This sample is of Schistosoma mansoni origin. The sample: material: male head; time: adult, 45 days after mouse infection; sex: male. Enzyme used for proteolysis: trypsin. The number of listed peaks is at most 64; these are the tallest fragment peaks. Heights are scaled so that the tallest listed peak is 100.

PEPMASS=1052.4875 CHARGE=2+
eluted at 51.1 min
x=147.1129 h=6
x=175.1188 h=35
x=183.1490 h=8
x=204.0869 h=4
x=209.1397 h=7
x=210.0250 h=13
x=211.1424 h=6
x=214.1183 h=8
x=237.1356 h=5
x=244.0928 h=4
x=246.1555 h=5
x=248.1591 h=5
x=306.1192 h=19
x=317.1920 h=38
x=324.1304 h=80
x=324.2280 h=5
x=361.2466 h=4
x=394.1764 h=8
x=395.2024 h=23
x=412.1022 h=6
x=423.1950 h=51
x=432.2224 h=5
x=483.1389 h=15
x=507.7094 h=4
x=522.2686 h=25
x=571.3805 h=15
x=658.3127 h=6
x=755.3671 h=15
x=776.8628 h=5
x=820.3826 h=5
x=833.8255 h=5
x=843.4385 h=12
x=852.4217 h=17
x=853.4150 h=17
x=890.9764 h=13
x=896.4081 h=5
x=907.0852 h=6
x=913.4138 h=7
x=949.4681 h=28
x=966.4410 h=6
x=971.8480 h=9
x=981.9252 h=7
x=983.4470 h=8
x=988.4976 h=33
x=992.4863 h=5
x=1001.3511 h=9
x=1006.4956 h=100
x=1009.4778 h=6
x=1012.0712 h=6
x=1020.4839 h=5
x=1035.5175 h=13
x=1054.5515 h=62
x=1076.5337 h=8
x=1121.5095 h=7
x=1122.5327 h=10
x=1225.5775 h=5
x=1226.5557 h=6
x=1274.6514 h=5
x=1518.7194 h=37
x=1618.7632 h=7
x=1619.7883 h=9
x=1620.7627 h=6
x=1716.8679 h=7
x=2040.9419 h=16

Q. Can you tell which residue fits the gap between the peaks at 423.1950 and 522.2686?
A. The interval measures 99.0736 and matches valine (V), residue mass 99.0684.

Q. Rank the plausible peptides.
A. GEHVVTM[Oxidation]NVDGPPPPEDAAR [99%]

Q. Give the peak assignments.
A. 175.12 is y1, 209.14 is int. HV-CO, 214.12 is int. NV, 237.14 is int. HV, 246.16 is y2, 306.12 is b3-H2O, 317.19 is y3, 324.13 is b3, 395.20 is a4, 423.20 is b4, 432.22 is y4, 522.27 is b5, 658.31 is y6, 755.37 is y7, 852.42 is y8, 949.47 is y9, 966.44 is b9-NH3, 983.45 is b9, 988.50 is y10-H2O, 1006.50 is y10, 1020.48 is prec-CH4SO++, 1121.51 is y11, 1518.72 is y15-CH4SO

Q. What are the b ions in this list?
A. b3, b4, b5 and b9.

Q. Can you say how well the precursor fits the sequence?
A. Referenced to the computed m/z of 1052.4918, the error is -4.1 ppm.